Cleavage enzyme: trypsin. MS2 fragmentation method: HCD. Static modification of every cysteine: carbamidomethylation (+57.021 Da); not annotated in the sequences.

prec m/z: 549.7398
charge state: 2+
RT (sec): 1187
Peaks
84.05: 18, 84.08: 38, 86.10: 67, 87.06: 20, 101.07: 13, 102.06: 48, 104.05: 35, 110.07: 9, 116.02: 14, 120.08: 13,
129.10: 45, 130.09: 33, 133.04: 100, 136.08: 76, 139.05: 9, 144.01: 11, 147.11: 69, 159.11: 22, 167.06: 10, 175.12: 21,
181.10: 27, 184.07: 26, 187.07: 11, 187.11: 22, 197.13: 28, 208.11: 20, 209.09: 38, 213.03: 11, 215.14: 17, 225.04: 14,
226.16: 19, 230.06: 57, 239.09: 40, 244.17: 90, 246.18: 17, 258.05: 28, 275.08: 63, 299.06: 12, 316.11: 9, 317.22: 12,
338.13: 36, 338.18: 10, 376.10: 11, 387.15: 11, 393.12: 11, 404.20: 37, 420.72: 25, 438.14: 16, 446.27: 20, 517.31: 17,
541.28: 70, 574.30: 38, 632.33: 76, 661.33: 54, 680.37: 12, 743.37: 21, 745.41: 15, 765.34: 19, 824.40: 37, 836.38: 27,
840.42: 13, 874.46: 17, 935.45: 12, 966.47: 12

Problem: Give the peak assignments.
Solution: immonium K-NH3 = 84.08, immonium L/I = 86.10, immonium N = 87.06, y1-H2O = 129.10, y1-NH3 = 130.09, a1 = 133.04, immonium Y = 136.08, y1 = 147.11, y2-H2O = 226.16, y2 = 244.17, b2-NH3 = 258.05, b2 = 275.08, y3 = 404.20, b3 = 438.14, y5 = 574.30, y6 = 661.33, y7 = 824.40

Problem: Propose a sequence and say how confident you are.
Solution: CNYSGLCPK
Assignment confidence: 0.99
Competing matches: none in contention
Looks chimeric with: QPEIGEEAVK/2 at m/z 550.28, with y2 = 246.18, y3 = 317.22, y6 = 632.33, y7 = 745.41, y8 = 874.46